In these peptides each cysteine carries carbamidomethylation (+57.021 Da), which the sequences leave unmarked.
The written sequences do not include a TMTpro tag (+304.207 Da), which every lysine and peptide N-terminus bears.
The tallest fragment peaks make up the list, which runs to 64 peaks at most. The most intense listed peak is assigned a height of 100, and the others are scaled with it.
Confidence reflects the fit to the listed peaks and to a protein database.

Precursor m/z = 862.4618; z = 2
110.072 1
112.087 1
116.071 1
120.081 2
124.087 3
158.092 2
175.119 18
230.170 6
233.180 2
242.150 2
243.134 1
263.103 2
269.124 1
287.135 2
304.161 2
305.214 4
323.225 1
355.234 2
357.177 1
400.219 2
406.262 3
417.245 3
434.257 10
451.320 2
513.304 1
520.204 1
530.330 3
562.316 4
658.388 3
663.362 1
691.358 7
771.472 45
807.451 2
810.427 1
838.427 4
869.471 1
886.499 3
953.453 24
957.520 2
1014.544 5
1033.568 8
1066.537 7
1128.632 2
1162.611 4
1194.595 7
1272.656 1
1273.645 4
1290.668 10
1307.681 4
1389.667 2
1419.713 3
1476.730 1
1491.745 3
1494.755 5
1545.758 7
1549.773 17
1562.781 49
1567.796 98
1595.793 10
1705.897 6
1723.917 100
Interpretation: EQEFDLQLLER
How sure: almost certain, 99%
Mods: only the fixed ones; Elemental formula: C70[13C]7H123N17[15N]2O25; Theoretical neutral mass: 1722.9113 Da; Source protein: Pleckstrin homology domain-containing family A member 7 isoform X1 (PLEKHA7, A0A9F5N3U3); Protein's organism: Python bivittatus; Neutral mass: 1722.909 Da
Ion assignments: R-NH3 immonium (112.087) | F immonium (120.081) | y1-NH3 (158.092) | y1 (175.119) | y2-NH3 (287.135) | y2 (304.161) | cleaved tag (305.214) | LQL internal (355.234) | DLQ internal (357.177) | y3-NH3 (400.219) | a1 (406.262) | y3 (417.245) | b1 (434.257) | y4-NH3 (513.304) | QEFD internal (520.204) | y4 (530.330) | b2 (562.316) | y5 (658.388) | a3 (663.362) | b3 (691.358) | y6 (771.472) | a4 (810.427) | b4 (838.427) | y7-NH3 (869.471) | y7 (886.499) | b5 (953.453) | y8 (1033.568) | b6 (1066.537) | y9 (1162.611) | b7 (1194.595) | y10-H2O (1272.656) | y10-NH3 (1273.645) | y10 (1290.668) | b8 (1307.681) | precursor (1723.917)

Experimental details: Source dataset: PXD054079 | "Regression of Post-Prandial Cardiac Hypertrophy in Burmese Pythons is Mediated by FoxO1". Sample organism: Python bivittatus. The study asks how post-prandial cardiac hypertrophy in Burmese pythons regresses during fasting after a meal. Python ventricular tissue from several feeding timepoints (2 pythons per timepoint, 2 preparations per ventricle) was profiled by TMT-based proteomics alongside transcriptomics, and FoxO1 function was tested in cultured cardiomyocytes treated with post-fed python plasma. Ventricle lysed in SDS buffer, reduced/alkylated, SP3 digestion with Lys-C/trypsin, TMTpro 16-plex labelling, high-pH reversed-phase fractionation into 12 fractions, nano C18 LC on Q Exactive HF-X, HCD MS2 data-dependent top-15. Experimental condition: material: heart ventricle tissue; mixed: pooled feeding timepoints (TMT multiplex). Proteolysis: trypsin. Instrument = Q Exactive HF-X. The software merged each recognised isotope cluster into one peak at charge 1.